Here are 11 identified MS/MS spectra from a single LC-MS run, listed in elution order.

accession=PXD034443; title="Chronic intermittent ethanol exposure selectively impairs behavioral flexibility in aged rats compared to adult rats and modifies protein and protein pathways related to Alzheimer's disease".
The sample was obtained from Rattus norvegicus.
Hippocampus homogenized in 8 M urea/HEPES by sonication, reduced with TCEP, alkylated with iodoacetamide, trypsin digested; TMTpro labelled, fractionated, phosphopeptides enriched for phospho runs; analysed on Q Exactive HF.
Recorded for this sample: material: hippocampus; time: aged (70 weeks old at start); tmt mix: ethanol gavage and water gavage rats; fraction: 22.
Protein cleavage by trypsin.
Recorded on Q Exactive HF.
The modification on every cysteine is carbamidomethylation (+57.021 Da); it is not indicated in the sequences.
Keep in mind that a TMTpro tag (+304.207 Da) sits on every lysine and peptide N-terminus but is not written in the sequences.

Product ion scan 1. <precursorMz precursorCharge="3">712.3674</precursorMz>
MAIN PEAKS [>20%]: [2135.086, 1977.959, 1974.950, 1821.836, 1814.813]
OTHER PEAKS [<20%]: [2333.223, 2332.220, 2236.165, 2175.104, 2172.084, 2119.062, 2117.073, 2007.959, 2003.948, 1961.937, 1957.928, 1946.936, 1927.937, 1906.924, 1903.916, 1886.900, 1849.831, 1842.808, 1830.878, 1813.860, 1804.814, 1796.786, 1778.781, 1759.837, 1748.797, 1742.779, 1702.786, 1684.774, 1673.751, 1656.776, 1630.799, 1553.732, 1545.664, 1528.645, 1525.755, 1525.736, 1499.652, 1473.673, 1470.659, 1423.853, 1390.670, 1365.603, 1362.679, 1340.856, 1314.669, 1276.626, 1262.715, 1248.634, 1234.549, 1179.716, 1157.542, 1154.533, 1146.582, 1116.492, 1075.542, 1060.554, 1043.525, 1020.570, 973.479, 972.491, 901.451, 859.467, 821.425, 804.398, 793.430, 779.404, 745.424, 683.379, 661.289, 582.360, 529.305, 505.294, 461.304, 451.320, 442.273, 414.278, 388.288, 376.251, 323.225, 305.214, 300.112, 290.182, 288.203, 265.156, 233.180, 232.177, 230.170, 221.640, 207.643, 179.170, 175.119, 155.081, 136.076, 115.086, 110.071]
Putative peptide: AECRPAASENYMK
Certainty: 90%
Runners-up: none found
Marked peaks: 136.08 is immonium Y, 305.21 is cleaved tag, 376.25 is b1, 451.32 is y1, 505.29 is b2, 582.36 is y2, 745.42 is y3, 793.43 is a4, 804.40 is b4-NH3, 821.43 is b4, 859.47 is y4, 901.45 is b5-NH3, 972.49 is b6-NH3, 1043.53 is b7-NH3, 1060.55 is b7, 1075.54 is y6, 1146.58 is y7, 1248.63 is a9, 1276.63 is b9, 1314.67 is y9, 1362.68 is a10, 1390.67 is b10, 1525.74 is a11, 1553.73 is b11, 1630.80 is y11, 1656.78 is a12, 1684.77 is b12, 1759.84 is y12, 2135.09 is parent

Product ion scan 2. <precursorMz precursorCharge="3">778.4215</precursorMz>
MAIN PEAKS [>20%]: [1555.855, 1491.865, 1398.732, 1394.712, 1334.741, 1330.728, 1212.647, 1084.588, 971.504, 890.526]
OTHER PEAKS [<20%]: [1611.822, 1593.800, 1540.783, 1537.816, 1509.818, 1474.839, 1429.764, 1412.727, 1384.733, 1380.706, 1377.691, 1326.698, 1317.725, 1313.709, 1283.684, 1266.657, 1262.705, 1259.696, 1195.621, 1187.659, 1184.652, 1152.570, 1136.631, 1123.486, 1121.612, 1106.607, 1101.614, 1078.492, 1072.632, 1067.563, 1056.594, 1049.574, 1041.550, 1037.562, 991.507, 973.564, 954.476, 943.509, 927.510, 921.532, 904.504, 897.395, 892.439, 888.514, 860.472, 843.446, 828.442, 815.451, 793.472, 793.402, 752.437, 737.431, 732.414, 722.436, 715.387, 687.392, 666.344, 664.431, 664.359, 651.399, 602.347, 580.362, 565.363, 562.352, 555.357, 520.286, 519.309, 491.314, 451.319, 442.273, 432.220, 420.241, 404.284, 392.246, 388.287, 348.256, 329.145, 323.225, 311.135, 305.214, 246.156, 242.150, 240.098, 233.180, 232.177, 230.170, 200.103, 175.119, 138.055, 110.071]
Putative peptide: HLCQQLQAEQAAAEK
Certainty: 99%
Runners-up: none found
Marked peaks: 110.07 is immonium H, 305.21 is cleaved tag, 311.14 is internal QAE-H2O, 329.15 is internal QAE, 442.27 is b1, 451.32 is y1, 555.36 is b2, 562.35 is y2-H2O, 580.36 is y2, 651.40 is y3, 687.39 is a3, 715.39 is b3, 722.44 is y4, 793.47 is y5, 815.45 is a4, 843.45 is b4, 904.50 is y6-NH3, 921.53 is y6, 943.51 is a5, 954.48 is b5-NH3, 971.50 is b5, 1056.59 is a6, 1067.56 is b6-NH3, 1084.59 is b6, 1121.61 is y8, 1184.65 is a7, 1195.62 is b7-NH3, 1212.65 is b7, 1266.66 is b8-NH3, 1283.68 is b8, 1384.73 is a9, 1394.71 is b9-H2O, 1412.73 is b9, 1540.78 is b10, 1593.80 is b11-H2O, 1611.82 is b11
Another precursor seems to contribute: DVM[+15.9949]PEVNK, charge 2, m/z 778.44; its peaks: 519.31 is b2, 565.36 is y2, 664.43 is y3, 666.34 is b3, 890.53 is y5, 892.44 is b5, 991.51 is b6, 1037.56 is y6, 1136.63 is y7

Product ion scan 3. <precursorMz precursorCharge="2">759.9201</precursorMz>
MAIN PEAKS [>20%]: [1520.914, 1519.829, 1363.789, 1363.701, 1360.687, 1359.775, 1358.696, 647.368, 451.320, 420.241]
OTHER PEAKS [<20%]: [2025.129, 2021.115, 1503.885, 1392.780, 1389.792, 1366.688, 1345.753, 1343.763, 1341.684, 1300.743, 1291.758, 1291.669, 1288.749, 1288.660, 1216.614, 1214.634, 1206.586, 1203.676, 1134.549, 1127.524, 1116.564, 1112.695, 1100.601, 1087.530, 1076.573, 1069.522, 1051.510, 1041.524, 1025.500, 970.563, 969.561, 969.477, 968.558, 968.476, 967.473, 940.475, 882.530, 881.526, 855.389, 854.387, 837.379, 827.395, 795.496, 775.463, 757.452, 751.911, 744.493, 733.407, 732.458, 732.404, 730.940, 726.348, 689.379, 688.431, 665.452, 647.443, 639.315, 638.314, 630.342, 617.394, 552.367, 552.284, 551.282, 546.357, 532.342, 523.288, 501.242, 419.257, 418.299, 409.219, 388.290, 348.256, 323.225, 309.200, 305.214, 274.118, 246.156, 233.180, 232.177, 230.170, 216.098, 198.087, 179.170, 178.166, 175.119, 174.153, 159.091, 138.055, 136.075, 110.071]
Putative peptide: DMSSELTK
Certainty: 90%
Runners-up: none found
Marked peaks: 305.21 is cleaved tag, 420.24 is b1, 451.32 is y1, 523.29 is a2, 551.28 is b2, 552.37 is y2, 638.31 is b3, 647.44 is y3-H2O, 665.45 is y3, 854.39 is b5, 881.53 is y5, 967.47 is b6, 968.56 is y6

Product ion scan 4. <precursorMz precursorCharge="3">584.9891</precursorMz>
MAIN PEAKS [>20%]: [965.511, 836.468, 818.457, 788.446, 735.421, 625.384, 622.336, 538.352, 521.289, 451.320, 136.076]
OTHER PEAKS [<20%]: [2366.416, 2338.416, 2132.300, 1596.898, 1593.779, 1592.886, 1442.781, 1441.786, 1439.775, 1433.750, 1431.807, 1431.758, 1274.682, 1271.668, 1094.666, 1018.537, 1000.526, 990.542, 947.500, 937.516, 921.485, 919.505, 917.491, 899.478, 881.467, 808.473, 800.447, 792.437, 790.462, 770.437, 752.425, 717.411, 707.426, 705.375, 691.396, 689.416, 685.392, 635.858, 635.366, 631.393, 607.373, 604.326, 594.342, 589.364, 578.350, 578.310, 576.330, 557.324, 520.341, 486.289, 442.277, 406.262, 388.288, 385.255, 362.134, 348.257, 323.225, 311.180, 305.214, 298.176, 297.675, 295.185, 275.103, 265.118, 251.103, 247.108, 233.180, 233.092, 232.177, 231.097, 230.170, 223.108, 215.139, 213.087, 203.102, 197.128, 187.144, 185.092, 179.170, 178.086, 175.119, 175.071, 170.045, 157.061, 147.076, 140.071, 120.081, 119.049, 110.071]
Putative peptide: TDTLTEYSSK
Certainty: 99%
Runners-up: none found
Marked peaks: 136.08 is immonium Y, 147.08 is internal SS-CO, 157.06 is internal SS-H2O, 175.07 is internal SS, 187.14 is internal TL-CO, 197.13 is internal TL-H2O, 203.10 is internal TE-CO, 213.09 is internal TE-H2O, 215.14 is internal TL, 223.11 is internal YS-CO, 231.10 is internal TE, 233.09 is internal YS-H2O, 251.10 is internal YS, 305.21 is cleaved tag, 406.26 is b1, 451.32 is y1, 520.34 is y2-H2O, 521.29 is b2, 538.35 is y2, 594.34 is a3, 604.33 is b3-H2O, 607.37 is y3-H2O, 622.34 is b3, 625.38 is y3, 707.43 is a4, 717.41 is b4-H2O, 735.42 is b4, 770.44 is y4-H2O, 788.45 is y4, 808.47 is a5, 818.46 is b5-H2O, 836.47 is b5, 899.48 is y5-H2O, 917.49 is y5, 937.52 is a6, 947.50 is b6-H2O, 965.51 is b6, 1000.53 is y6-H2O, 1018.54 is y6

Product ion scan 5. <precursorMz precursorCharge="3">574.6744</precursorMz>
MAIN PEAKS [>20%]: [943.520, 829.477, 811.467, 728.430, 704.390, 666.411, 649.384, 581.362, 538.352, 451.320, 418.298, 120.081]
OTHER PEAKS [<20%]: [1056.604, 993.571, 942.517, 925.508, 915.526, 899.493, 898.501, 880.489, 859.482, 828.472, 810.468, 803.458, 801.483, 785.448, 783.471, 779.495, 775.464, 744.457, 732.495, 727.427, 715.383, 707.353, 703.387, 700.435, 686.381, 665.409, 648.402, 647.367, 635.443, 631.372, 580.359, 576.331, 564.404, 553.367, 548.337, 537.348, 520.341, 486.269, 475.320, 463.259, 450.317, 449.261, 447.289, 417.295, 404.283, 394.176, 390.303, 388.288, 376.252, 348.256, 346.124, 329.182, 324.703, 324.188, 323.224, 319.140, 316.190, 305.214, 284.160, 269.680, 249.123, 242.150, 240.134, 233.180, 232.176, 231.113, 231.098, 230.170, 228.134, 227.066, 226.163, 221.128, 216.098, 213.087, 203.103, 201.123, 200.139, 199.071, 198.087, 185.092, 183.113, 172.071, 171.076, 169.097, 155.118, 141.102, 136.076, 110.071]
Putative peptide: LYFTNLQSK
Certainty: 99%
Runners-up: none found
Marked peaks: 120.08 is immonium F, 136.08 is immonium Y, 198.09 is internal TN-H2O, 200.14 is internal NL-CO, 216.10 is internal TN, 221.13 is internal FT-CO, 226.16 is y1++, 228.13 is internal NL, 231.11 is internal FT-H2O, 242.15 is internal LQ, 249.12 is internal FT, 269.68 is y2++, 305.21 is cleaved tag, 324.70 is y3-H2O++, 329.18 is internal TNL, 390.30 is a1, 418.30 is b1, 451.32 is y1, 520.34 is y2-H2O, 538.35 is y2, 553.37 is a2, 581.36 is b2, 648.40 is y3-H2O, 649.38 is y3-NH3, 666.41 is y3, 700.44 is a3, 728.43 is b3, 779.50 is y4, 801.48 is a4, 811.47 is b4-H2O, 829.48 is b4, 915.53 is a5, 925.51 is b5-H2O, 943.52 is b5, 1056.60 is b6

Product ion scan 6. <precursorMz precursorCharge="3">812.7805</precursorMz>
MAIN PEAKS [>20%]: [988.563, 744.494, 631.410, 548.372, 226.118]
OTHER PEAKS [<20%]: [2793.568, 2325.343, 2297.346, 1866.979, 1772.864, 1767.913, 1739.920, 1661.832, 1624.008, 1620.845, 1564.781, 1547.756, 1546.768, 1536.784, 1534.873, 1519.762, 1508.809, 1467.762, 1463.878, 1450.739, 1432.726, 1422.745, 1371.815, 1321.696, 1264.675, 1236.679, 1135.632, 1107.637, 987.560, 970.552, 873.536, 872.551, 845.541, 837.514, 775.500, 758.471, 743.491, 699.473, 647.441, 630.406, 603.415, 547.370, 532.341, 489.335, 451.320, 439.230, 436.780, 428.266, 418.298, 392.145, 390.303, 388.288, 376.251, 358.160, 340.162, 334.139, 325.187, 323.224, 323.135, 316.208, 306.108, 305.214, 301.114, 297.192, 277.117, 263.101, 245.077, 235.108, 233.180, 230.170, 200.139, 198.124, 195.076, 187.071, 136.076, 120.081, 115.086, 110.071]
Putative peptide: INVLEDFEGENPQVPK
Certainty: 99%
Runners-up: none found
Marked peaks: 120.08 is immonium F, 187.07 is internal EG, 198.12 is internal PQ-CO, 226.12 is internal PQ, 235.11 is internal DF-CO, 245.08 is internal ED, 263.10 is internal DF, 277.12 is internal FE, 301.11 is internal GEN, 305.21 is cleaved tag, 325.19 is internal PQV, 334.14 is internal FEG, 340.16 is internal NPQ, 358.16 is internal LED, 390.30 is a1, 392.15 is internal EDF, 418.30 is b1, 428.27 is y5-NH3++, 436.78 is y5++, 439.23 is internal NPQV, 451.32 is y1, 532.34 is b2, 548.37 is y2, 603.42 is a3, 631.41 is b3, 647.44 is y3, 744.49 is b4, 758.47 is y4-NH3, 775.50 is y4, 845.54 is a5, 872.55 is y5, 873.54 is b5, 970.55 is b6-H2O, 988.56 is b6, 1107.64 is a7, 1135.63 is b7, 1236.68 is a8, 1264.68 is b8, 1321.70 is b9, 1422.75 is a10, 1432.73 is b10-H2O, 1450.74 is b10, 1536.78 is a11, 1546.77 is b11-H2O, 1547.76 is b11-NH3, 1564.78 is b11, 1661.83 is b12, 1772.86 is b13-NH3

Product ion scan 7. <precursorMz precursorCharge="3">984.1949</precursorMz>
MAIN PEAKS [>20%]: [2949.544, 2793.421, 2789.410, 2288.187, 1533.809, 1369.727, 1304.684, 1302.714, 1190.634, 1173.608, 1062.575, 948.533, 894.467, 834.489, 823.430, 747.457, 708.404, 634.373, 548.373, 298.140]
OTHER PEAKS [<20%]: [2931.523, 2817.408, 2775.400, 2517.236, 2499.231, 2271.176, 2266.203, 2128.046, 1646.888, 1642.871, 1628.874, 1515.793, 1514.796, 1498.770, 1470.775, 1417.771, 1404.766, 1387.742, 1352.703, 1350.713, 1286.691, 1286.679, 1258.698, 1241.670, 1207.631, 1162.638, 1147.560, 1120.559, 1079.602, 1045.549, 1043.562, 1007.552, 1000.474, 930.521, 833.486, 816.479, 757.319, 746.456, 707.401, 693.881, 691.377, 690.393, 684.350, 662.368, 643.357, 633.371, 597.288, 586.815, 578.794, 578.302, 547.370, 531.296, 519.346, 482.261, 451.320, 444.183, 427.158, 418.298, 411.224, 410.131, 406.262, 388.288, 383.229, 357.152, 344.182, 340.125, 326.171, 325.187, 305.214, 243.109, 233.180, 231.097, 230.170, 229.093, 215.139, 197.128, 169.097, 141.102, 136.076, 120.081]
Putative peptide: TLDLSNNQLTEIPAELADCPK
Certainty: 99%
Runners-up: none found
Marked peaks: 141.10 is internal PA-CO, 169.10 is internal PA, 197.13 is internal LT-H2O, 215.14 is internal LT, 229.09 is internal NN, 231.10 is internal TE, 243.11 is internal NQ, 298.14 is internal PAE, 305.21 is cleaved tag, 326.17 is internal LTE-H2O, 344.18 is internal LTE, 357.15 is internal NNQ, 406.26 is b1, 411.22 is internal EIPA, 444.18 is internal SNNQ, 451.32 is y1, 482.26 is internal PAELA, 519.35 is b2, 548.37 is y2, 597.29 is internal PAELAD, 634.37 is b3, 690.39 is y3-H2O, 691.38 is y3-NH3, 708.40 is y3, 747.46 is b4, 816.48 is b5-H2O, 823.43 is y4, 834.49 is b5, 894.47 is y5, 930.52 is b6-H2O, 948.53 is b6, 1007.55 is y6, 1045.55 is b7-NH3, 1062.58 is b7, 1162.64 is a8, 1173.61 is b8-NH3, 1190.63 is b8, 1207.63 is y8, 1286.68 is y9-H2O, 1286.69 is b9-NH3, 1304.68 is y9, 1387.74 is b10-NH3, 1404.77 is b10, 1417.77 is y10, 1515.79 is b11-H2O, 1533.81 is b11, 1628.87 is b12-H2O, 1646.89 is b12

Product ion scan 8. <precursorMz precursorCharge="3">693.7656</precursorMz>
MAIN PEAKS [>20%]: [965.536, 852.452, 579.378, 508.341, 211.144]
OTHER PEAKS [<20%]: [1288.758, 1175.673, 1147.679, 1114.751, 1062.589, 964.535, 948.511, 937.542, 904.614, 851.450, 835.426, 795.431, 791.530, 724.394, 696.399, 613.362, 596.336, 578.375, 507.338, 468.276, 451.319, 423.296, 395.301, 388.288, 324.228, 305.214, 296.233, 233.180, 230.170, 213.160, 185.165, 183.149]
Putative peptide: YQQAGLPLIVLAGK
Certainty: 99%
Runners-up: none found
Marked peaks: 183.15 is internal LP-CO, 185.17 is internal IV-CO, 211.14 is internal LP, 213.16 is internal IV, 305.21 is cleaved tag, 324.23 is internal LPL, 423.30 is internal PLIV, 451.32 is y1, 468.28 is b1, 508.34 is y2, 579.38 is y3, 596.34 is b2, 696.40 is a3, 724.39 is b3, 791.53 is y5, 795.43 is b4, 835.43 is b5-NH3, 852.45 is b5, 904.61 is y6, 937.54 is a6, 948.51 is b6-NH3, 965.54 is b6, 1062.59 is b7, 1114.75 is y8, 1147.68 is a8, 1175.67 is b8, 1288.76 is b9

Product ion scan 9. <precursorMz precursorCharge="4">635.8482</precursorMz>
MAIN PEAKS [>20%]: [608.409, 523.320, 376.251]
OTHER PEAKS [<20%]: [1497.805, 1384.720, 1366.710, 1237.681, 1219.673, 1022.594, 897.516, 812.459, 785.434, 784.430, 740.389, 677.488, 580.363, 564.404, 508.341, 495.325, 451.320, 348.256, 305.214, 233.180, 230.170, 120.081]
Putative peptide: FGQFISSTLPTFAVCEK
Certainty: 90%
Runners-up: none found
Marked peaks: 120.08 is immonium F, 305.21 is cleaved tag, 451.32 is y1, 580.36 is y2, 740.39 is y3, 784.43 is b4, 897.52 is b5
Another precursor seems to contribute: AHVEAPIAGSM[+15.9949]ILAAILLK, charge 4, m/z 636.39; its peaks: 564.40 is y2, 677.49 is y3, 812.46 is b5, 1022.59 is b7, 1237.68 is b10, 1384.72 is b11, 1497.81 is b12

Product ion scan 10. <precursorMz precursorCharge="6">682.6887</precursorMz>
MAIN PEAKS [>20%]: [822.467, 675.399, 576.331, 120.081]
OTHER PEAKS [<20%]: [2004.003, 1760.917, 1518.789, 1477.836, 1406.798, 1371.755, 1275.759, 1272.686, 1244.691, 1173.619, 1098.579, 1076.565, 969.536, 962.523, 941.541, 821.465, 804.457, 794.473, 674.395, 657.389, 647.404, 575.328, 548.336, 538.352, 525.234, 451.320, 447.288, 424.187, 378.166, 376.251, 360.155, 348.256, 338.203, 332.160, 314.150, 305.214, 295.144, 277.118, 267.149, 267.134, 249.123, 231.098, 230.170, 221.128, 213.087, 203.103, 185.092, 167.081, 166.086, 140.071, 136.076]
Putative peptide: SAIRDDNPVVM[+15.9949]LENELMYGVAFELPTEAQSK
Certainty: 90%
Runners-up: none found
Marked peaks: 120.08 is immonium F, 136.08 is immonium Y, 305.21 is cleaved tag, 451.32 is y1, 538.35 is y2, 962.52 is b6, 1076.57 is b7, 1173.62 is b8, 1244.69 is a9, 1272.69 is b9, 1371.76 is b10, 1518.79 is b11, 1760.92 is b13, 2004.00 is b15

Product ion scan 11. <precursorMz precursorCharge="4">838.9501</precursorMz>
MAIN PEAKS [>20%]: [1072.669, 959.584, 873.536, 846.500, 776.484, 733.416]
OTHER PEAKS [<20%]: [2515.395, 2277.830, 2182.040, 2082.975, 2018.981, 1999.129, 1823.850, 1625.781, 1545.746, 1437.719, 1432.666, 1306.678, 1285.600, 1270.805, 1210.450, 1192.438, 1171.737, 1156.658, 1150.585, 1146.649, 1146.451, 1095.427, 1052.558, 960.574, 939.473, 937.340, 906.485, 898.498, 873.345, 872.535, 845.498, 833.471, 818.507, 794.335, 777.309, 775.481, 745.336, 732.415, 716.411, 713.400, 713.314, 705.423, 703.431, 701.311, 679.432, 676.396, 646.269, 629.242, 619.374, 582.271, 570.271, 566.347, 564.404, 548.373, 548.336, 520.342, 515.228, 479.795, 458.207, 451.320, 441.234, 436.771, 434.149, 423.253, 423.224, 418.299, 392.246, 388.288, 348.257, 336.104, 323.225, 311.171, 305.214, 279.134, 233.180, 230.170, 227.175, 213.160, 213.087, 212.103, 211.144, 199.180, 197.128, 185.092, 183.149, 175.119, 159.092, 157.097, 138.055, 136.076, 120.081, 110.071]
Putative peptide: SGVAGGILLVVPNVM[+15.9949]GMMCWSPPLDK
Certainty: 85%
Runners-up: SGVAGGILLVVPNVMGM[+15.9949]MCWSPPLDK [15%]
Localization is not certain.
Marked peaks under the best match: 157.10 is internal GV, 159.09 is immonium W, 183.15 is internal PL-CO, 185.09 is internal SP, 197.13 is internal VP, 199.18 is internal IL-CO, 211.14 is internal PL, 212.10 is internal PN, 213.16 is internal LV, 227.18 is internal IL, 305.21 is cleaved tag, 311.17 is internal VPN, 336.10 is internal M[+15.9949]GM, 392.25 is b1, 423.22 is internal PPLD, 434.15 is internal CWS, 451.32 is y1, 458.21 is internal PNVM[+15.9949], 515.23 is internal PNVM[+15.9949]G, 520.34 is a3, 548.34 is b3, 566.35 is y2, 619.37 is b4, 646.27 is internal PNVM[+15.9949]GM, 676.40 is b5, 679.43 is y3, 705.42 is a6, 733.42 is b6, 776.48 is y4, 818.51 is a7, 846.50 is b7, 873.54 is y5, 959.58 is b8, 960.57 is y6, 1072.67 is b9, 1146.65 is y7, 1171.74 is b10, 1270.81 is b11, 1306.68 is y8, 1437.72 is y9, 1625.78 is y11, 2018.98 is y15-CH4SO, 2082.98 is y15, 2182.04 is y16